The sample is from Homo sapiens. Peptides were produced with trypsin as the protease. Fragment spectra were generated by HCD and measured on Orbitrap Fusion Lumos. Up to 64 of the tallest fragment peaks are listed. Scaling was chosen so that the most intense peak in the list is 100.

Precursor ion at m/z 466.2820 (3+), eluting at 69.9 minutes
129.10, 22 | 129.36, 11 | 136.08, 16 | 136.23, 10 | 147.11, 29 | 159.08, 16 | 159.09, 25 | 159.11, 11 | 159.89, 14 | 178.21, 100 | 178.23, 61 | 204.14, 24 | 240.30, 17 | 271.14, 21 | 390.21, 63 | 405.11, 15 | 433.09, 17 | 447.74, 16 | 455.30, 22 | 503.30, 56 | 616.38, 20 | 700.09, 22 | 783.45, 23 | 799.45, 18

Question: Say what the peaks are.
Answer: 390.21 [y3], 503.30 [y4], 147.11 [y1], 159.09 [W immonium], 204.14 [y2], 455.30 [b3], 129.10 [y1-H2O], 616.38 [y5]

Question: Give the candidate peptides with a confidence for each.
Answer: IK(+114.04)VPTQIIWGK (confidence 99%)